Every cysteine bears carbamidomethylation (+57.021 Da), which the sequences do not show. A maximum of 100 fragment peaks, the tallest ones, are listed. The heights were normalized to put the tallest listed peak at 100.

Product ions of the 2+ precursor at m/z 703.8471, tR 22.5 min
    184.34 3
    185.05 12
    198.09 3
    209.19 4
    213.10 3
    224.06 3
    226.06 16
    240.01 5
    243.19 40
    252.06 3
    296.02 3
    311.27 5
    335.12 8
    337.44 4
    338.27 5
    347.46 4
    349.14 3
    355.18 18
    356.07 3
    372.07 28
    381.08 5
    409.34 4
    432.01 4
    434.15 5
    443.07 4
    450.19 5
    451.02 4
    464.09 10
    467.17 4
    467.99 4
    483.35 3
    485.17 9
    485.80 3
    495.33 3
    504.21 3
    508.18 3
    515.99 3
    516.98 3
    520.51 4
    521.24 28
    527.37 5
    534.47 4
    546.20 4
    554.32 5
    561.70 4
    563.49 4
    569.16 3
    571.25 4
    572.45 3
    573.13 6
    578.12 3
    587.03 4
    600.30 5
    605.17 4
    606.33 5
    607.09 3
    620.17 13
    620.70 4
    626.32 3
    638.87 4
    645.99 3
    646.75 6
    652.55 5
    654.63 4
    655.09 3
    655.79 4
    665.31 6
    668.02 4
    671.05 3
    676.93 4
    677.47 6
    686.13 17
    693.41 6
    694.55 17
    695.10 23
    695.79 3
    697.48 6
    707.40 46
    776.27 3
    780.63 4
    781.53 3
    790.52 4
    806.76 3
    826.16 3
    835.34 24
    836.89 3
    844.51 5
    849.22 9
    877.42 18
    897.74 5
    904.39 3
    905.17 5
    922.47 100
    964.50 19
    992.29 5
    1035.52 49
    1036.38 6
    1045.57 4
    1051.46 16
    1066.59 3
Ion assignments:
m/z 434.15: y4
m/z 521.24: y5
m/z 620.17: y6
m/z 707.40: y7
m/z 835.34: y8
m/z 922.47: y9
m/z 1035.52: y10
m/z 243.19: b2
m/z 372.07: b3
m/z 485.17: b4
m/z 904.39: y9-H2O
m/z 226.06: b2-NH3
m/z 355.18: b3-NH3
m/z 467.17: b4-H2O
m/z 554.32: b5-H2O
m/z 695.10: precursor-H2O 2+
m/z 356.07: b3-NH3 isotope
m/z 1036.38: y10 isotope
Top candidate: NQELSQSVSSTAR
Match probability: 0.99
Precursor error: -0.1 ppm
Intensity explained: 50%
Backbone bonds with an ion: 8 of 12
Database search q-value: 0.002
Species: Mus musculus
Neutral mass: 1405.680 Da
Order not shown by the fragments: N1-Q2, S10-R13

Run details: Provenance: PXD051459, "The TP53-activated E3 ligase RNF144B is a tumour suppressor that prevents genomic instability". Origin (species): Mus musculus. Sample conditions: material: oncogene-expressing (E1A, HRas G12V) mouse embryonic fibroblasts; genotype: Rnf144b knockdown (shRNA); medium: DMEM with 10% FBS. Cleavage enzyme: trypsin. Measured on Orbitrap Eclipse (HCD). Fragment masses are of low resolution, good to about 0.5 m/z.